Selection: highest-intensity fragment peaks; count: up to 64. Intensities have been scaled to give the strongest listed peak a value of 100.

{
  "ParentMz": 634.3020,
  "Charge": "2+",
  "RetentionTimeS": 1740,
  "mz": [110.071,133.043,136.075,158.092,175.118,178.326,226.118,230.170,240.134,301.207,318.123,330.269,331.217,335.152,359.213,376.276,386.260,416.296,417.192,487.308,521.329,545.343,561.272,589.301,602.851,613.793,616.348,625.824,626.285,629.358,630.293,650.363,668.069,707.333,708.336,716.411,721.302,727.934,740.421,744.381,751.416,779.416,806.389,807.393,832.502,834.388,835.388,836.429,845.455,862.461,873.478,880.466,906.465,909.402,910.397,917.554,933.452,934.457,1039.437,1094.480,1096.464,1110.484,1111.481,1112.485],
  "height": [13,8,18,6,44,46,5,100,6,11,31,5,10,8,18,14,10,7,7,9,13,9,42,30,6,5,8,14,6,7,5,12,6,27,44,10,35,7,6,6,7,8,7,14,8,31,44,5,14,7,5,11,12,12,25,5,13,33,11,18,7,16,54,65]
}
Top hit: (tmt)-ESDC(cam)LVC(cam)R [confident, 99%]
Bond coverage: 6 of 7; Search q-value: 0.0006; Measured neutral mass: 1266.589 Da; Residues whose order the peaks leave open: S2-D3
Matched peaks: intact tag = 230.170; y1 = 175.118; b3 = 561.272; b4 = 721.302; y2-NH3 = 318.123; b5 = 834.388; y5 = 707.333; b1 = 359.213; b6 = 933.452; y7 = 909.402; a1 = 331.217; imm C(cam) = 133.043; y2 = 335.152; y3-NH3 = 417.192; a5 = 806.389; y1-NH3 = 158.092

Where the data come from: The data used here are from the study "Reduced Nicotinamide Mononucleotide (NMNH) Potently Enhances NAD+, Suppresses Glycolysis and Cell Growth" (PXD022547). The biological material was derived from Homo sapiens. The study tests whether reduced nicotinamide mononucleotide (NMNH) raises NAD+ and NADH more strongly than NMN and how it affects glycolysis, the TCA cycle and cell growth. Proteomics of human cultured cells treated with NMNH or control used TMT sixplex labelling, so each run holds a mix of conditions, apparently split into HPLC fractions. Recorded for this sample: material: cultured cells. Digestion enzyme: trypsin. MS/MS on Orbitrap Fusion Lumos, fragmentation by HCD.